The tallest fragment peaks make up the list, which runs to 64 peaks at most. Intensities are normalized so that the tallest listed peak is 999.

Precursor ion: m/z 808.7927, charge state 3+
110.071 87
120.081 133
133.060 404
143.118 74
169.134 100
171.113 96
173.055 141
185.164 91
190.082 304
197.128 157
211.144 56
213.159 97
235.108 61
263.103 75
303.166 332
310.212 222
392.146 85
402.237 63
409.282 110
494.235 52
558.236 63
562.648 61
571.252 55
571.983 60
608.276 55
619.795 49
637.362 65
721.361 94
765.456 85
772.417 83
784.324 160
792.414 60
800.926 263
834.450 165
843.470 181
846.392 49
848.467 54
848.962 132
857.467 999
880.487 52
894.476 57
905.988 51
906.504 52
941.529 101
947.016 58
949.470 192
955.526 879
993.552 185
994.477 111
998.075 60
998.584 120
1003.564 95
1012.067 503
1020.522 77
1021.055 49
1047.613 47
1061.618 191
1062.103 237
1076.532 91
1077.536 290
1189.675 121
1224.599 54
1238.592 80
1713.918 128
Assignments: y1 +N (133.060) | y2 +G (190.082) | y3 +L (303.166) | y4 +V (402.237) | b4 (494.235) | b5 +N (608.276) | b6 +L (721.361) | b7 +L (834.450) | b8 +D (949.470) | b13(2+) (772.417) | b14(2+) +G (800.926) | b15 +I (1713.918) | b15(2+) (857.467) | b16(2+) +P (905.988) | b17(2+) +V (955.526) | b18(2+) +L (1012.067) | b19(2+) +V (1061.618) | y2-NH3 (173.055) | b14-NH3(2+) (792.414) | b15-H2O(2+) (848.467) | b15-NH3(2+) (848.962) | b17-NH3(2+) (947.016) | b18-NH3(2+) (1003.564) | internal-GI-CO (143.118) | internal-PV-CO (169.134) | internal-GI (171.113) | internal-VL-CO (185.164) | internal-PV (197.128) | internal-IP (211.144) | internal-VL (213.159) | internal-IPV (310.212) | internal-PVLV (409.282) | internal-PQLQGI (637.362) | immonium H (110.071)
Proposed peptides:
  NELHNLLDKPQLQGIPVLVLGN	99%
PTMs: none | Theoretical neutral mass: 2423.3536 Da | Error: +1.1 ppm | Explained intensity: 69% | Backbone bonds with an ion: 14 of 21 | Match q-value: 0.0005 | Measured neutral mass: 2423.356 Da | Specificity: one end was not made by the enzyme | Residues the ladder does not order: N1-H4, K9-Q13

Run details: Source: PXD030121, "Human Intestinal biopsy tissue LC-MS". Origin (species): Homo sapiens. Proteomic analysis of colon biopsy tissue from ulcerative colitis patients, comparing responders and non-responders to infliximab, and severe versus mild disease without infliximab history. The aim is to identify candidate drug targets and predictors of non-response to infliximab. Experimental condition: material: colon biopsy tissue; clinical group: severe ulcerative colitis; treatment: none (no infliximab history). Protease for the digest: trypsin. Acquisition details: instrument Orbitrap Exploris 480, fragmentation HCD.